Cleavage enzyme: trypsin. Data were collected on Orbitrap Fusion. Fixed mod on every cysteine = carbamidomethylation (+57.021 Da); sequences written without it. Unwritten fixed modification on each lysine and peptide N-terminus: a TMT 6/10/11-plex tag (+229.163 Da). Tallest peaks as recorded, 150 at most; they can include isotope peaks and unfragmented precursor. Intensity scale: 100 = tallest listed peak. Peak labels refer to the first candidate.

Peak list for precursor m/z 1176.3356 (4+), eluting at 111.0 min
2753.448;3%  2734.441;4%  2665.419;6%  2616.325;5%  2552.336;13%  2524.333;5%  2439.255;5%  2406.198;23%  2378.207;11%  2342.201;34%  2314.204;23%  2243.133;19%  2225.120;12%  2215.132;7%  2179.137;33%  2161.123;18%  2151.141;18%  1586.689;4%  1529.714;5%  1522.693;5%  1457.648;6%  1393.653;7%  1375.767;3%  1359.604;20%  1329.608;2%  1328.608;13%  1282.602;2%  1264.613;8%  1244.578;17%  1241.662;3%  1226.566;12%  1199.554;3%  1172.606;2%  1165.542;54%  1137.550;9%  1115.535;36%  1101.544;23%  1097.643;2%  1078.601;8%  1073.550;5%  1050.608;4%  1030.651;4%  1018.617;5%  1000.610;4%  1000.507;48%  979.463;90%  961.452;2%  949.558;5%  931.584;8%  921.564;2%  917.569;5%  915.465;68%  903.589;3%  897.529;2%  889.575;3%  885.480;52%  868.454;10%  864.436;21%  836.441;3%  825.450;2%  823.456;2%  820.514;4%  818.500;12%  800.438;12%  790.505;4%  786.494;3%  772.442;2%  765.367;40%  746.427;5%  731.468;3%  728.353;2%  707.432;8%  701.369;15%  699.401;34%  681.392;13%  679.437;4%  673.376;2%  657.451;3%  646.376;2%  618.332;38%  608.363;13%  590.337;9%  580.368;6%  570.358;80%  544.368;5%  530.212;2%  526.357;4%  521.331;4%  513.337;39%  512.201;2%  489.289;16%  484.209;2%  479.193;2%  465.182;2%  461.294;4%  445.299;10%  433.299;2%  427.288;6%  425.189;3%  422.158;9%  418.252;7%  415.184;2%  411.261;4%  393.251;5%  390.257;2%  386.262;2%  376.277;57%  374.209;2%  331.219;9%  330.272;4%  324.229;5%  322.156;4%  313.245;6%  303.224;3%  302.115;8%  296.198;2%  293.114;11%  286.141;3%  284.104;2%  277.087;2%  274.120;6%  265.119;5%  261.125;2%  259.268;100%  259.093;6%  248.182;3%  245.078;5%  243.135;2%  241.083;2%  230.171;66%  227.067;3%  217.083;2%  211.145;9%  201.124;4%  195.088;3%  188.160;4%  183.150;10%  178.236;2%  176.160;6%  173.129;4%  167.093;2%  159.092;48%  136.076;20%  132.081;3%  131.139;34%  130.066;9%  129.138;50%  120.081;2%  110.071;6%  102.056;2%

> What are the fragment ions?
102.056: Imm-E
110.071: Imm-H
129.138: tag reporter
131.139: tag reporter
136.076: Imm-Y
159.092: Imm-W
167.093: int(GH-CO)
173.129: int(IS-CO)
183.150: int(PI-CO)
195.088: int(GH)
201.124: int(IS)
211.145: int(PI)
217.083: int(ED-CO)
227.067: int(ED-H2O)
230.171: whole tag
241.083: int(EE-H2O)
243.135: int(EL)
245.078: int(ED)
259.093: int(EE)
261.125: int(YP)
265.119: int(YE-CO)
274.120: int(N(+0.98)W-CO)
277.087: int(EM(+15.99))
286.141: int(DGL)
293.114: int(YE)
302.115: int(N(+0.98)W)
303.224: a1
324.229: int(PII)
331.219: b1
374.209: int(YPI)
376.277: y1
390.257: a2
411.261: int(PIIS)
415.184: int(IEDG)
418.252: b2
422.158: int(YEE)
427.288: int(SK-H2O)
445.299: int(SK)
461.294: a3
479.193: int(WYE)
489.289: b3
513.337: y2
521.331: int(KY)
526.357: int(VSK-H2O)
544.368: int(VSK)
570.358: y3
590.337: a4
608.363: int(SKY)
618.332: b4
657.451: int(LVSK)
681.392: y4-H2O
699.401: y4
701.369: b5-CH4SO
707.432: int(VSKY)
731.468: int(KYPI)
765.367: b5
800.438: b6-CH4SO
836.441: a6
864.436: b6
868.454: y5-NH3
885.480: y5
915.465: b7-CH4SO
961.452: b7-H2O
979.463: b7
1000.507: y6
1101.544: b8-CH4SO
1115.535: y7
1137.550: a8
1165.542: b8
1226.566: y8-H2O
1244.578: y8
1264.613: b9-CH4SO
1328.608: b9
1329.608: b9 isotope
1359.604: y9
1393.653: b10-CH4SO
1457.648: b10
1522.693: b11-CH4SO
1529.714: y11
1586.689: b11
2179.137: b15-CH4SO
2215.132: a15
2225.120: b15-H2O
2243.133: b15
2342.201: b16-CH4SO
2378.207: a16
2406.198: b16
2439.255: b17-CH4SO
2552.336: b18-CH4SO
2616.325: b18
2665.419: b19-CH4SO

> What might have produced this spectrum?
TSAEM(+15.99)VN(+0.98)WYEELVSKYPIISIEDGLDEN(+0.98)DWEGHK [99%]